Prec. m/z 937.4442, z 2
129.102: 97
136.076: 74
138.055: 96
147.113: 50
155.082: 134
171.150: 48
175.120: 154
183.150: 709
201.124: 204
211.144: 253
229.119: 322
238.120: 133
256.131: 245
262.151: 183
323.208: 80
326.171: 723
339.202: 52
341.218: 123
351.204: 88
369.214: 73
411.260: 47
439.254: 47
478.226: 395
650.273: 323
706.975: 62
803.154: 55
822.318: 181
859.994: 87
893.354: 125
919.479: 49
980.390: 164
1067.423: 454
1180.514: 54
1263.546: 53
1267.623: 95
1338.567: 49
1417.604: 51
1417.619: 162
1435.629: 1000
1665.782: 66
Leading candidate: DLPIPGTISSAGDGN[+0.9840]SESR [0.98]
Modified residues: deamidation on N15 | Elemental formula: C76H124N22O33 | Theoretical neutral mass: 1872.8701 Da | Error: +2.0 ppm | Share of listed intensity explained: 84% | Bonds covered: 13 of 18 | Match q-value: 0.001 | From protein: Helicase SRCAP (SRCAP, Q6ZRS2) | Precursor neutral mass: 1872.874 Da | Order not shown by the fragments: D1-L2, G6-T7, G12-D13, G14-N15, S16-E17
Peak identities:
mz,ion
1435.629,y15
326.171,b3
183.150,internal-LP-CO
1067.423,y11
478.226,y4
650.273,y6
229.119,b2
211.144,internal-LP
256.131,internal-PGT
201.124,a2
262.151,y2
822.318,y8
980.390,y10
1417.619,y15-H2O
175.120,y1
155.082,internal-PG
238.120,internal-PGT-H2O
893.354,y9
369.214,internal-IPGT
1180.514,y12
1263.546,y13-H2O
1338.567,y14
439.254,b4
411.260,a4

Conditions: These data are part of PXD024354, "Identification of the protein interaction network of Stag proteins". This one is from Homo sapiens. Experimental condition: strain: HCT116 RAD21-mAID-mClover OsTIR1; material: chromatin-bound protein immunoprecipitate. For digestion, trypsin was used. The instrument in this experiment was Q Exactive. Peaks come from MaxQuant's processed lists, in which most multiply charged fragments are given as 1+.